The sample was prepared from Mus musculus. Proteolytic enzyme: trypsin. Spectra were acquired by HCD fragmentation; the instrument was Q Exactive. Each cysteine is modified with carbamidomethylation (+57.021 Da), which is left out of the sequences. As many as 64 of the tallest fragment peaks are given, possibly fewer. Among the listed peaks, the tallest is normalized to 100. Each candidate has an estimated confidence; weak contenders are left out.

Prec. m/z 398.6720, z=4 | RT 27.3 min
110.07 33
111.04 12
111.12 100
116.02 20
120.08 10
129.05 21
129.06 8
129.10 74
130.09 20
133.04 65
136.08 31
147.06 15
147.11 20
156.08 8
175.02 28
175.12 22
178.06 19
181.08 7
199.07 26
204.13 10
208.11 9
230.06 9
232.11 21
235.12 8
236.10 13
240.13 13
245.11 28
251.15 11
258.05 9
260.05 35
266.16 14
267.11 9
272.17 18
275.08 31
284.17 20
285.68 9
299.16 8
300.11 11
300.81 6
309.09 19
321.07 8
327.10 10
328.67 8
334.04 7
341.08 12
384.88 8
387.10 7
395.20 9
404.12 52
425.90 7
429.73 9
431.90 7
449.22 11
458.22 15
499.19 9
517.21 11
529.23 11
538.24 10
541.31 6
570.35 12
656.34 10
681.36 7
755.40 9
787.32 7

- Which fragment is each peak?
  110.07 imm(H); 129.10 y1-H2O; 130.09 y1-NH3; 133.04 a1; 147.11 y1; 258.05 b2-NH3; 266.16 y2-H2O; 275.08 b2; 284.17 y2; 328.67 y5++; 387.10 b3-NH3; 395.20 y3-H2O; 404.12 b3; 449.22 y7-H2O++; 458.22 y7++; 499.19 b4-H2O; 517.21 b4; 529.23 y8-H2O++; 538.24 y8++; 541.31 y4; 656.34 y5; 755.40 y6

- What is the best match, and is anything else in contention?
  1. CNEICCVDKEHK [99%]